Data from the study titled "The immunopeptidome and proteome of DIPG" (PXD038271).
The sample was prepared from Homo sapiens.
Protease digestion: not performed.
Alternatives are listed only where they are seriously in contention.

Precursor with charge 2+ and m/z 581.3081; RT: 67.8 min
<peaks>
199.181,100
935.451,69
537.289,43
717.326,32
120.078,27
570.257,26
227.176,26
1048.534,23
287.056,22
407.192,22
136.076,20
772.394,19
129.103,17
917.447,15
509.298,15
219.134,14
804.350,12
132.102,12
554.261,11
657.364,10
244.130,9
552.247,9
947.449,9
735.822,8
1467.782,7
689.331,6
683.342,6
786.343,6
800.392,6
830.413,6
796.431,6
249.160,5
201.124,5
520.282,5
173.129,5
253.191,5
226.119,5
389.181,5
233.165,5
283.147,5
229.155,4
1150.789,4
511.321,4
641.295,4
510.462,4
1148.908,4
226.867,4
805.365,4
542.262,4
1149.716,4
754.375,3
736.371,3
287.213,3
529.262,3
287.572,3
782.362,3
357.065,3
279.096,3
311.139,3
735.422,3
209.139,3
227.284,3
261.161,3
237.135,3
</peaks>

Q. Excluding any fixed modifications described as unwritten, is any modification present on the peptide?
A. Negative.

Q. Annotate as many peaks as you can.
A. 132.10 is y1 +L, 219.13 is y2 +S, 529.26 is y4 +YF, 657.36 is y5 +K, 772.39 is y6 +D, 935.45 is y7 +Y, 1048.53 is y8 +L, 227.18 is b2 +IL, 796.43 is b6, 201.12 is y2-H2O, 754.38 is y6-H2O, 917.45 is y7-H2O, 199.18 is a2, 244.13 is internal-DK, 279.10 is internal-YD, 283.15 is internal-YF-CO, 311.14 is internal-YF, 407.19 is internal-YDK, 554.26 is internal-DKYF, 570.26 is internal-YDKY, 136.08 is imm(Y)

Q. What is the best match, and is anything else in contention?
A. ILYDKYFSL
Probability correct: 0.99